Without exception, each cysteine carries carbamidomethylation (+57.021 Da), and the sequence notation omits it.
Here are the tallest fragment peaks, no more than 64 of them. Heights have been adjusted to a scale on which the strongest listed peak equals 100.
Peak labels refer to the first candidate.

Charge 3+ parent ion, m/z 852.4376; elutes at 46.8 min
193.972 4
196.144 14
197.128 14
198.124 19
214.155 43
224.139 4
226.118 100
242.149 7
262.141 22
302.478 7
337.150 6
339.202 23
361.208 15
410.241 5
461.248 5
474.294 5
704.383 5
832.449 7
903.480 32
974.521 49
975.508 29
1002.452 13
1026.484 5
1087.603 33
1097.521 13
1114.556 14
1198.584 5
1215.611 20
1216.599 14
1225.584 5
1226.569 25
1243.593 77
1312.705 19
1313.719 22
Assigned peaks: 262.14 [y(2) +DK], 361.21 [y(3) +V], 474.29 [y(4) +I], 704.38 [y(6) +TE], 832.45 [y(7) +Q], 903.48 [y(8) +A], 974.52 [y(9) +A], 1087.60 [y(10) +I], 1312.71 [y(12) +PQ], 242.15 [b(2) +QI], 1114.56 [b(11)], 1243.59 [b(12) +E], 224.14 [b(2)-H2O], 1026.48 [b(10)-NH3], 1097.52 [b(11)-NH3], 1225.58 [b(12)-H2O], 1226.57 [b(12)-NH3], 214.16 [a(2)], 198.12 [int(PQ-CO)], 226.12 [int(PQ)], 339.20 [int(PQI)], 410.24 [int(PQIA)], 1313.72 [y(12) M+1]
Call: QISAEREATGAEPQIAAQTEIVDK, high
PTMs: none
Elemental formula: C107H179N31O41
Theoretical neutral mass: 2554.2875 Da
Mass error: +1.4 ppm
Intensity explained: 81%
Cleavages seen: 11 of 23
Order taken from the database: Q1-I2, S3-A11, P13-Q14, T19-E20, D23-K24

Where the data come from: The material is from Microbacterium sp. The sample was digested using trypsin. These spectra were measured on Q Exactive HF.